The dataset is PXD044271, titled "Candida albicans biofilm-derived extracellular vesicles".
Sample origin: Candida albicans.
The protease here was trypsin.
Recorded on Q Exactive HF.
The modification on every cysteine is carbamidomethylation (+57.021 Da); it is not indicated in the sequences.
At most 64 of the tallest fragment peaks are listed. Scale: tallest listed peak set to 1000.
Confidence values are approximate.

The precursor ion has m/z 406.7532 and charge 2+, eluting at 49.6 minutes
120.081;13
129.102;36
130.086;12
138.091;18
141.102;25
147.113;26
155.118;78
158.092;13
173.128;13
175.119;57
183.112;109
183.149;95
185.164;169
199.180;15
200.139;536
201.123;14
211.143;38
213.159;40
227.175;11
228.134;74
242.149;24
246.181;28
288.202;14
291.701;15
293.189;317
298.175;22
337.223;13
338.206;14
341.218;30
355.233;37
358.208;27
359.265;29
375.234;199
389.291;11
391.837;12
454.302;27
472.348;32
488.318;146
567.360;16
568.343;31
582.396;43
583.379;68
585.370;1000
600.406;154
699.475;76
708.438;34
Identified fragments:
* 158.09 = y1-17
* 173.13 = internal-IS-28
* 175.12 = y1
* 183.11 = internal-IS-18
* 183.15 = internal-LP-28
* 200.14 = a2
* 201.12 = internal-IS
* 211.14 = internal-LP
* 228.13 = b2
* 288.20 = y2
* 293.19 = y5^2+
* 298.18 = internal-PIS
* 341.22 = y6-17^2+
* 358.21 = y3-17
* 375.23 = y3
* 488.32 = y4
* 567.36 = y5-18
* 568.34 = y5-17
* 585.37 = y5
Leading candidate: NLPISLR
Certainty: almost certain
Close rivals: n/a
Formula: C36H65N11O10 | Matched intensity: 72% | Cleavages seen: 5 of 6 | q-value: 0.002 | From protein: Secreted aspartic protease 5 (SAP5, P43094) | Position in protein: 216-222 | Cleavage: one end was not made by the enzyme